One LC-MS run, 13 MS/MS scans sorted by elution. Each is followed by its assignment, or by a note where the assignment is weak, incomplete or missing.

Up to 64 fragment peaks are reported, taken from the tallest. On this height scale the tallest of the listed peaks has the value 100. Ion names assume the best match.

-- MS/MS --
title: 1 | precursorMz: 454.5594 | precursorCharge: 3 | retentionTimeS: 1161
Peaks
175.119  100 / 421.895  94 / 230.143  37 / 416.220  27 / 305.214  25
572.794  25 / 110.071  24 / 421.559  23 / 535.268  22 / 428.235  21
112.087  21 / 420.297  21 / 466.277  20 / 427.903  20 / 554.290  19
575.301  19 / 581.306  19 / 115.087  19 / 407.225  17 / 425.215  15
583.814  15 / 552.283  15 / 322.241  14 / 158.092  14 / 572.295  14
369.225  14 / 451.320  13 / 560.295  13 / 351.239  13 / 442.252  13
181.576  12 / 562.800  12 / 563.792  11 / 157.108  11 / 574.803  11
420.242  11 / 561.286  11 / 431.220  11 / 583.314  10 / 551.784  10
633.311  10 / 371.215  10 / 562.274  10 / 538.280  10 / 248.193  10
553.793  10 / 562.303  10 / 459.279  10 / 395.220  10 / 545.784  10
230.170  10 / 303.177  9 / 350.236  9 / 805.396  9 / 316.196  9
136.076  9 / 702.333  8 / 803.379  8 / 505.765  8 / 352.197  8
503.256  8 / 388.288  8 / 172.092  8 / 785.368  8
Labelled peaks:
110.071	immonium H
112.087	immonium R-NH3
136.076	immonium Y
157.108	y_1-H2O
158.092	y_1-NH3
175.119	y_1
305.214	intact tag
316.196	b_3-H3PO4 2+
420.242	b_5-H3PO4 2+
421.895	prec-H3PO4 3+
425.215	y_3
562.274	y_4
633.311	y_5
702.333	y_6-H3PO4
803.379	y_7-H3PO4
Match: (+304.21)-RTS(+79.97)AHSYR 80%; (+304.21)-RT(+79.97)SAHSYR 10%
Organism: Mus musculus

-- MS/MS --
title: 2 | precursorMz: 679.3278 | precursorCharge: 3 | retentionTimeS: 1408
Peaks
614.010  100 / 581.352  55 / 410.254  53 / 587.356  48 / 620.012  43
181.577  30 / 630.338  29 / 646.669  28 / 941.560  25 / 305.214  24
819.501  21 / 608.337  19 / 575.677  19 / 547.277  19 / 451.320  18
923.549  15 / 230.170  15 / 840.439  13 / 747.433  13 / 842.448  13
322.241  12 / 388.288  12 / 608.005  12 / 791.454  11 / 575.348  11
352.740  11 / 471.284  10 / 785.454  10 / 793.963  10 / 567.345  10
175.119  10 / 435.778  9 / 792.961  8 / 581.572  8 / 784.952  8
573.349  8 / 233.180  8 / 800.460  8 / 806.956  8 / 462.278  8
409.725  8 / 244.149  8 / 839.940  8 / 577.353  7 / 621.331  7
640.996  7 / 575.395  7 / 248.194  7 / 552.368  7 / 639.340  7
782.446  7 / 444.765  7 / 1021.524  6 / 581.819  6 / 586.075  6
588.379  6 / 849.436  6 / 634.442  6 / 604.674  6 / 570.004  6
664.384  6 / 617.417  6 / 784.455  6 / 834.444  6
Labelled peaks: -
Match: unknown

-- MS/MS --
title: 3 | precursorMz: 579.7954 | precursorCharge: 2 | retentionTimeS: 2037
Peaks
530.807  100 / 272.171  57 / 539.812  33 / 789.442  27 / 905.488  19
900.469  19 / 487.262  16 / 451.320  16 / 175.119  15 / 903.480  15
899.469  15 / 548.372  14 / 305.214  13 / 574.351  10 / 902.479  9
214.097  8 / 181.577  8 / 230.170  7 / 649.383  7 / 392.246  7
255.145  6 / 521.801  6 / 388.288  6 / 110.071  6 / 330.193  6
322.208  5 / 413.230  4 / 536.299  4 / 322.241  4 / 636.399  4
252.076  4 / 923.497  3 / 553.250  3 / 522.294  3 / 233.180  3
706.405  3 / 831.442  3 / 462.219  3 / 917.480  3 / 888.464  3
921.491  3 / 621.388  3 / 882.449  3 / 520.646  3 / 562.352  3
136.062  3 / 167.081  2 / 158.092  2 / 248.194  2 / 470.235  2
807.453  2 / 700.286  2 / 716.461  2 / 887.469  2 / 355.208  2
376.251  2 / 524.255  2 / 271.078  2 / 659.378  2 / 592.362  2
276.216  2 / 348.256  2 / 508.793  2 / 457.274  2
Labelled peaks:
158.092	y_1-NH3
175.119	y_1
255.145	y_2-NH3
272.171	y_2
305.214	intact tag
355.208	y_3-H3PO4
392.246	b_1
530.807	prec-H3PO4 2+
536.299	b_3
621.388	a_4
649.383	b_4
706.405	b_5
789.442	b_6-H3PO4
Match: (+304.21)-SSGLGT(+79.97)PR 85%; none of these 15%
PTMs: a TMTpro tag on the N-terminus and phosphorylation on T6; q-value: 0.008; Organism: Mus musculus; Residues whose order the peaks leave open: S2-G3

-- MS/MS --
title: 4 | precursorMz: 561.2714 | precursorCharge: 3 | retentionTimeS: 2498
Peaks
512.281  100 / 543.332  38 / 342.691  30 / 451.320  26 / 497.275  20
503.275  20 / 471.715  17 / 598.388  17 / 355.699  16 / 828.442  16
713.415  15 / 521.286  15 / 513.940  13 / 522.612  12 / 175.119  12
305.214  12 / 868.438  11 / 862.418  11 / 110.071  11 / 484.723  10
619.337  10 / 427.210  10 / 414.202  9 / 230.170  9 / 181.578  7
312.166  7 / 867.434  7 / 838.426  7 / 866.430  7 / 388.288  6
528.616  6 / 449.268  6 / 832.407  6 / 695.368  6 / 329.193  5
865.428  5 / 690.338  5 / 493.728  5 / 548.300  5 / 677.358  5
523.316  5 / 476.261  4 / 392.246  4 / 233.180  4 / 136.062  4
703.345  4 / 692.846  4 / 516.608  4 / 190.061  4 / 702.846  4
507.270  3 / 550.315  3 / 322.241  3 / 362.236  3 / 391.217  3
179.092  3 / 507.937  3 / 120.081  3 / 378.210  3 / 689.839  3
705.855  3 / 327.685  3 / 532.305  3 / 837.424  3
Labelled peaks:
110.071	immonium H
120.081	immonium F
305.214	intact tag
362.236	b_1
449.268	b_2
451.320	y_1
493.728	b_7-H3PO4 2+
528.616	prec-H3PO4 3+
532.305	b_3-H2O
550.315	b_3
598.388	y_2
619.337	b_4-H3PO4
713.415	y_3
828.442	y_4
Match: (+304.21)-GSTS(+79.97)HDDFK(+304.21) 90%; (+304.21)-GST(+79.97)SHDDFK(+304.21) 5%
PTMs: a TMTpro tag on the N-terminus, phosphorylation on S4 and a TMTpro tag on K9; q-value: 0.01; Organism: Mus musculus; Residues whose order the peaks leave open: S4-H5

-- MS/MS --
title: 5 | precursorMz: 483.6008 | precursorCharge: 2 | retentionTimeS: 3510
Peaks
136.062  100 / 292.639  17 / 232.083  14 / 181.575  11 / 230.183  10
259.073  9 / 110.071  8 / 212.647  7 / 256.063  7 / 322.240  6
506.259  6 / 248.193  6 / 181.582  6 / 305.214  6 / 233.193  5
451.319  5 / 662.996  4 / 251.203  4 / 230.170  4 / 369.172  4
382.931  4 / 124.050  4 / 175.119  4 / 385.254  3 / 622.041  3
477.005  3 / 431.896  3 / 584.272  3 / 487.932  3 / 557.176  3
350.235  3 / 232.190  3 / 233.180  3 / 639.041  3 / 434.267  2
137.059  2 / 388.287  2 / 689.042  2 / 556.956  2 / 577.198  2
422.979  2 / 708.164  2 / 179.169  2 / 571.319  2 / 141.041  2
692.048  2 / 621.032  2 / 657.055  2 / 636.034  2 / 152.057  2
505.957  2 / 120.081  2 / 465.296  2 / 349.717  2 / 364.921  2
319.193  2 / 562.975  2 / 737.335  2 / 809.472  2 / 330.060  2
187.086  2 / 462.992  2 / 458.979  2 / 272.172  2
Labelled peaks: -
Match: unknown

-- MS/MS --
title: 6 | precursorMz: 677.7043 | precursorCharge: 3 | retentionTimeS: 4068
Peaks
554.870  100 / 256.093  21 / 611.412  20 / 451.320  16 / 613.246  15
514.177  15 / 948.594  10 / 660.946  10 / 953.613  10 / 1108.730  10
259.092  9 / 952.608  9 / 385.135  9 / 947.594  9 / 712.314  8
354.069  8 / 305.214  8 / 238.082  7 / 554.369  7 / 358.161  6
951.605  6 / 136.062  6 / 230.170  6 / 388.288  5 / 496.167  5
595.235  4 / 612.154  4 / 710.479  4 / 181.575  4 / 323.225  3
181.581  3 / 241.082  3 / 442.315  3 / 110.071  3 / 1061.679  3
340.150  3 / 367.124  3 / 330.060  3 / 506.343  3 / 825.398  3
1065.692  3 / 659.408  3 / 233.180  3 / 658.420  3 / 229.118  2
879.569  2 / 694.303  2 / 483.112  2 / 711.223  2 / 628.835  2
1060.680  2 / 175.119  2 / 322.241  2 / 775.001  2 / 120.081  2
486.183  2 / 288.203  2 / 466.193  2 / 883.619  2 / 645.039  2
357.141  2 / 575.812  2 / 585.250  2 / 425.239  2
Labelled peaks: -
Match: unassigned

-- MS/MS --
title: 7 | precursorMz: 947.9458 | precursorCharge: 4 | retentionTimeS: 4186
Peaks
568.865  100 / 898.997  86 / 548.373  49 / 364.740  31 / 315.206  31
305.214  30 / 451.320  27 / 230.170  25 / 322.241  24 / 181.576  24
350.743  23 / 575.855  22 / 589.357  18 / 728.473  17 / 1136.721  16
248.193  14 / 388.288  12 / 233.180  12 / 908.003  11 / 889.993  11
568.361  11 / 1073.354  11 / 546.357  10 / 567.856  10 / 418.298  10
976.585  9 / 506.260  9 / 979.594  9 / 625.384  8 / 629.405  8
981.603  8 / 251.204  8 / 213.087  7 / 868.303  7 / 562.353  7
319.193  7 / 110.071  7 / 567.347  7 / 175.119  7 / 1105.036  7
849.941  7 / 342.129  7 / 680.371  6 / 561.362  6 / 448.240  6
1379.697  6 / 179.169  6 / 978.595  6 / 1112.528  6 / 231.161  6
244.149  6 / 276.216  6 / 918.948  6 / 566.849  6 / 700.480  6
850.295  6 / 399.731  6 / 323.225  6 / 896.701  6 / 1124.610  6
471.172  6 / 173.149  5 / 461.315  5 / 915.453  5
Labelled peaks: -
Match: unassigned

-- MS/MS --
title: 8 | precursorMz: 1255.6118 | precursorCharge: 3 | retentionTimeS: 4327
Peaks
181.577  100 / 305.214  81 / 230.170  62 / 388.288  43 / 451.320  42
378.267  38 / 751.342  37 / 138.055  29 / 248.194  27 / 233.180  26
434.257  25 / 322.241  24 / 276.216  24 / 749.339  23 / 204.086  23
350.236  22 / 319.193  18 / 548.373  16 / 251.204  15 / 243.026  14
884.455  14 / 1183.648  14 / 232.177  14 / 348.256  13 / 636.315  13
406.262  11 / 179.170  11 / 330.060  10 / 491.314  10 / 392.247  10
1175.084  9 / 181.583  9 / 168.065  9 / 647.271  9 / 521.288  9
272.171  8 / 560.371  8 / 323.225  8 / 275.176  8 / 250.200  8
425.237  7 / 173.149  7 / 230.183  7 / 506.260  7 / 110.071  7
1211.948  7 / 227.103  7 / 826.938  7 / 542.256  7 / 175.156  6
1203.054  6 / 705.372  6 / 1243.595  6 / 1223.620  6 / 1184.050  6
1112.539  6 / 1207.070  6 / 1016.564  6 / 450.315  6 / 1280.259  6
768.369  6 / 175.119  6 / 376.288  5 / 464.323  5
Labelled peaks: -
Match: none found

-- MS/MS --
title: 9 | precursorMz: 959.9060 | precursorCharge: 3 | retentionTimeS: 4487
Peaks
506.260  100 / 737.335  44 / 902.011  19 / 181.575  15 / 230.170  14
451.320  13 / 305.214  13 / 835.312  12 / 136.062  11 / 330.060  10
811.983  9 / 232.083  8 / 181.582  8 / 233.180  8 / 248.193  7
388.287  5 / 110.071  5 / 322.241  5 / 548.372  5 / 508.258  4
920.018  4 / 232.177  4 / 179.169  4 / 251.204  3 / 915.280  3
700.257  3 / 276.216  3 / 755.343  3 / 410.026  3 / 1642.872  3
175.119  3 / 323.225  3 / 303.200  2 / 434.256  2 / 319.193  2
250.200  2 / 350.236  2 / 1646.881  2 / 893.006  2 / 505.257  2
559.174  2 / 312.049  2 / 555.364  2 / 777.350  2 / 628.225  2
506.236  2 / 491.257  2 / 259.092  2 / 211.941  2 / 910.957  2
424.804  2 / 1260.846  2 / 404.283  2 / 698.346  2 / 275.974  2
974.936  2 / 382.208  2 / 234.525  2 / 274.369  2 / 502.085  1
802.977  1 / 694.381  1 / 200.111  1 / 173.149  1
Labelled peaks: -
Match: not identified

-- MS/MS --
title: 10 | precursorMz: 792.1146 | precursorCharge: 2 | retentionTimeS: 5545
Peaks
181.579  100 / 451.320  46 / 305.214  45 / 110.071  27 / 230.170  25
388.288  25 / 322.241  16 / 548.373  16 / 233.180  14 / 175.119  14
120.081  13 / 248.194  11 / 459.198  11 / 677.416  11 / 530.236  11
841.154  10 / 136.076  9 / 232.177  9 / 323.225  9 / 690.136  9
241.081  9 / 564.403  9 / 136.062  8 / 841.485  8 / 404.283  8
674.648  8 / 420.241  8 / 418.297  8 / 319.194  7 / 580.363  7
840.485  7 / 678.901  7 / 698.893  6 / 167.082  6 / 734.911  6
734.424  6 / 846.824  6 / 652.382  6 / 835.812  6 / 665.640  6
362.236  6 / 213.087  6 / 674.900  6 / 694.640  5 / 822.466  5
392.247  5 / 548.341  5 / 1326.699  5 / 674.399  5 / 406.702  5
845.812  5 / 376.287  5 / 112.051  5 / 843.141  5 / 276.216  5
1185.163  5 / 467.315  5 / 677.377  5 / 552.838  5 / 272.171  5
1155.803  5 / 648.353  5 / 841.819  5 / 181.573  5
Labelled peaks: -
Match: unidentified

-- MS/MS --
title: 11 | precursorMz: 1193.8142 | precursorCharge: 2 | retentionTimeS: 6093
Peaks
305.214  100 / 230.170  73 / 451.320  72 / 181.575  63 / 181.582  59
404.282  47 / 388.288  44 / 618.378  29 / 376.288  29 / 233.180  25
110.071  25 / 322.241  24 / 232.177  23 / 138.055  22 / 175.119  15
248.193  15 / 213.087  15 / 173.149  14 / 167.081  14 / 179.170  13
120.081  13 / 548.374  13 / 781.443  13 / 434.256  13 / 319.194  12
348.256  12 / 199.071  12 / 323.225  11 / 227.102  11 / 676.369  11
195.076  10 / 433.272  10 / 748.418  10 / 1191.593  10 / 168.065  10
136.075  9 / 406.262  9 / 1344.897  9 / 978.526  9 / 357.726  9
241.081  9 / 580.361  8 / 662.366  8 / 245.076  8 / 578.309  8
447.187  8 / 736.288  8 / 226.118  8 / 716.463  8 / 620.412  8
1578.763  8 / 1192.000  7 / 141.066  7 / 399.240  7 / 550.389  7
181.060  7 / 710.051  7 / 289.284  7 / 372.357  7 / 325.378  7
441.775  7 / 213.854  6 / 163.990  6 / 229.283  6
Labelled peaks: -
Match: no reliable match

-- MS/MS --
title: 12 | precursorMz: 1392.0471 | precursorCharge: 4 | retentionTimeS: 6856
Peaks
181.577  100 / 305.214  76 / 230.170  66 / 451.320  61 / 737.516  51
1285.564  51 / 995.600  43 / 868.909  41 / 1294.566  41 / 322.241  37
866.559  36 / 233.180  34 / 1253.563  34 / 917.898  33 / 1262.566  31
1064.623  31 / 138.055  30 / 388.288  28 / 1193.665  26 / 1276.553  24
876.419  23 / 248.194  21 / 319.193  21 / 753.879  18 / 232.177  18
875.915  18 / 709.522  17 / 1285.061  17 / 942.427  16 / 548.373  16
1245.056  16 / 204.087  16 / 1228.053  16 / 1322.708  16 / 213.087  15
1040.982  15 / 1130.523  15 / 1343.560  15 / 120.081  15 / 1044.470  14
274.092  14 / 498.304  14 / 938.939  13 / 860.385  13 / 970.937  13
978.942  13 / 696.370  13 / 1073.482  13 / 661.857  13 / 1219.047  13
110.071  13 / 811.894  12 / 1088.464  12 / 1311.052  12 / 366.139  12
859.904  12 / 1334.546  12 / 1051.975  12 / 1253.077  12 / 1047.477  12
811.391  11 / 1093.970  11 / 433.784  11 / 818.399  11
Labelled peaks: -
Match: no peptide assigned

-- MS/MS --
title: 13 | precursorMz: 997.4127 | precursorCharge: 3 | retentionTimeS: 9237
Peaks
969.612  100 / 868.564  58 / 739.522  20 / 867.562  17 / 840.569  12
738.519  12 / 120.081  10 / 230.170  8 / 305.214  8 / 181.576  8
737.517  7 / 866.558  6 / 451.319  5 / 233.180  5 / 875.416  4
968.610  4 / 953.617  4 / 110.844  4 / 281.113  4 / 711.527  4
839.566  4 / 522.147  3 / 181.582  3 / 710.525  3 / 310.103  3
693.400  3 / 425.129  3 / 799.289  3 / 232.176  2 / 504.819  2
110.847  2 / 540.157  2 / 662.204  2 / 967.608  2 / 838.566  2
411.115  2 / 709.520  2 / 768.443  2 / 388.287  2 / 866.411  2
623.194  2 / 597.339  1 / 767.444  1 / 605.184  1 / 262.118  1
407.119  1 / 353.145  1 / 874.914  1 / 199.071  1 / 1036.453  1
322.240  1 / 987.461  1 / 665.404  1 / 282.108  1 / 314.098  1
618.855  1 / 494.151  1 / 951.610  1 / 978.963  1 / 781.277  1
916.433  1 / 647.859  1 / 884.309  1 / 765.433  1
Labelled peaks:
120.081	immonium F
305.214	intact tag
451.319	y_1
Match: (+304.21)-AEAVS(+79.97)SC(+57.02)DC(+57.02)NFQWC(+57.02)C(+57.02)T(+79.97)VK(+304.21) 25%; (+304.21)-AEAVSS(+79.97)C(+57.02)DC(+57.02)NFQWC(+57.02)C(+57.02)T(+79.97)VK(+304.21) 15%; (+304.21)-AEAVS(+79.97)S(+79.97)C(+57.02)DC(+57.02)NFQWC(+57.02)C(+57.02)TVK(+304.21) 10%; none of these 50%

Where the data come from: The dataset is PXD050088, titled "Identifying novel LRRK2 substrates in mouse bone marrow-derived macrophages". The sample was sourced from Mus musculus. The study asks how the Parkinson's disease-linked LRRK2 G2019S variant, and a kinase-dead D1994A mutant, change LRRK2 substrate phosphorylation in mouse bone marrow-derived macrophages after lysosomal damage. Wild-type and mutant macrophages, untreated or treated with LLOMe, were compared by TMTpro 16-plex proteomics and phosphoproteomics with four replicates per condition. Recorded for this sample: material: bone marrow-derived macrophages. The enzyme used for digestion was trypsin. Fragmentation by HCD; spectra measured on Orbitrap Eclipse.